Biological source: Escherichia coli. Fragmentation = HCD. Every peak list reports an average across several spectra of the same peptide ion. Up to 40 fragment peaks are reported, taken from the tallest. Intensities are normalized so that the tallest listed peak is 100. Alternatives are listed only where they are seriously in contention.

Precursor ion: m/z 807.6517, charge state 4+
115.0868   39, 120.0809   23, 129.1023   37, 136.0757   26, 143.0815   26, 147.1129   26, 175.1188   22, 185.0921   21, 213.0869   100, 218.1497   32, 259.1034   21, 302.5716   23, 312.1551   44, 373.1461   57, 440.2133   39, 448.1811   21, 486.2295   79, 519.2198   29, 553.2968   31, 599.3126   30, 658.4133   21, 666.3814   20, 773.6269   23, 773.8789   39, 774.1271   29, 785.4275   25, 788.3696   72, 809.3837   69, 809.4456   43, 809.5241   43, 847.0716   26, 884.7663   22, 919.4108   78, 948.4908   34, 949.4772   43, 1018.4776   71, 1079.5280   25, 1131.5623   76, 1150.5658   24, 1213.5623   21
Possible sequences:
1. AAPDVQLLM[Oxidation]NDSQNDQSKQNDQIDVLLAK [possible]
Annotated peaks:
m/z 115.0868: a2
m/z 129.1023: y1-H2O
m/z 143.0815: b2
m/z 147.1129: y1
m/z 218.1497: y2
m/z 658.4133: y6